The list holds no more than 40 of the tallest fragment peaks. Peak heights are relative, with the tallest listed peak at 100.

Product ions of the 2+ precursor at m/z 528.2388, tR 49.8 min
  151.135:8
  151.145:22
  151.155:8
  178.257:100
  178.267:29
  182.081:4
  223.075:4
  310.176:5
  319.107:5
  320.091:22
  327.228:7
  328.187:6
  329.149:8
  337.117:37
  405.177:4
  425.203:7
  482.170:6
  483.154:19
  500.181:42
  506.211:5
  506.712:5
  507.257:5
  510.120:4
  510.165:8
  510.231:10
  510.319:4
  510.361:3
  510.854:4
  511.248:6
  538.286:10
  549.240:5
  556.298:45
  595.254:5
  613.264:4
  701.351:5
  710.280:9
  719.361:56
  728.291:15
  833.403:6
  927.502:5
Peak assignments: y2 +GM(+15.99) 223.075, y3 +N 337.117, y4 +Y 500.181, y5 +L 613.264, y6 +D 728.291, b3 +EVV 328.187, b5 +DL 556.298, b6 +Y 719.361, b7 +N 833.403, y3-H2O 319.107, y3-NH3 320.091, y4-H2O 482.170, y4-NH3 483.154, y6-H2O 710.280, b3-H2O 310.176, b4-H2O 425.203, b5-H2O 538.286, b6-H2O 701.351
Top candidate: EVVDLYNGM(+15.99)
P(correct): 99%
Chemical formula: C45H70N10O17S | Calculated mass: 1054.4641 Da | Intensity explained: 54% | Cleavages seen: 5 of 8 | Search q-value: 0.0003 | From protein: Collagen triple helix repeat-containing protein 1 (CTHRC1, Q96CG8) | Protein positions: 46-54 | Neutral mass: 1054.463 Da

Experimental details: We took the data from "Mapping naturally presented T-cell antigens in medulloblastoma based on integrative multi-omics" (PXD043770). The sample was obtained from Homo sapiens. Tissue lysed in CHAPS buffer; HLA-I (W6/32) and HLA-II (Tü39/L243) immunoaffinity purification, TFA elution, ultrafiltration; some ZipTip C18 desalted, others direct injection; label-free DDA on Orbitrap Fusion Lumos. The peptides under study were measured in the absence of a protease digestion step. Mass spectrometer: Orbitrap Fusion Lumos. Fragmentation method: CID.